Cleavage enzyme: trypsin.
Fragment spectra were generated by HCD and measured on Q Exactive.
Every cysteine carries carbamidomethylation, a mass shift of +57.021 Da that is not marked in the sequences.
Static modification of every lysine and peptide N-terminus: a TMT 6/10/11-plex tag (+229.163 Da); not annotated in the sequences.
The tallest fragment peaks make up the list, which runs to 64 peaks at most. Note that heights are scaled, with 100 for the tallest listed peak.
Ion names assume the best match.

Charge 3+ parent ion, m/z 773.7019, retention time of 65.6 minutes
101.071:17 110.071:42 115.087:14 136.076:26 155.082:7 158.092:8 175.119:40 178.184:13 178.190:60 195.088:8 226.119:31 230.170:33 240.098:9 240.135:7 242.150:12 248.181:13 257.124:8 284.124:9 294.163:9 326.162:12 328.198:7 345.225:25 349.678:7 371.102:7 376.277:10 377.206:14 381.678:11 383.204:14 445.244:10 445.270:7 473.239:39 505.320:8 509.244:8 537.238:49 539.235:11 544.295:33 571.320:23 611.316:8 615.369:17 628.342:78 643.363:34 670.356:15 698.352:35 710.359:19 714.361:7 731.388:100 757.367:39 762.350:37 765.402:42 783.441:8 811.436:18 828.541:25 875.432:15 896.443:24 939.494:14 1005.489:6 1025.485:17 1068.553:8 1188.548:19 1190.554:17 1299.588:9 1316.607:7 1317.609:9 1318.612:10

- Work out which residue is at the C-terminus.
  That is arginine (R).

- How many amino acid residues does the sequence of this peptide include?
  Residues: 17.

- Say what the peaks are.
    175.119 y1
  345.225 y3
  571.320 y5
  628.342 y6
  765.402 y7
  383.204 y7^2+
  896.443 y8
  1025.485 y9
  1188.548 y10
  1316.607 y11
  377.206 b1
  537.238 b2
  762.350 b4
  875.432 b5
  158.092 y1-NH3
  328.198 y3-NH3
  611.316 y6-NH3
  1299.588 y11-NH3
  473.239 b2-CH4SO
  698.352 b4-CH4SO
  811.436 b5-CH4SO
  939.494 b6-CH4SO
  509.244 a2
  284.124 GPE internal
  101.071 Imm-Q
  110.071 Imm-H
  136.076 Imm-Y
  230.170 cleaved tag
  1317.609 y11 13C
  1318.612 y11 13C2

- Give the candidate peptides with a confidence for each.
  M(ox)CPQLQQYEMHGPEGLR, probability 0.99

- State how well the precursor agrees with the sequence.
  Error +1.3 ppm vs. calculated m/z 773.7009.

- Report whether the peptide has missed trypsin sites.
  No, none.

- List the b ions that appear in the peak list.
  b1, b2, b4 and b5.

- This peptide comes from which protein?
  Alpha-2-macroglobulin (A2M, P01023), residues 688 to 704.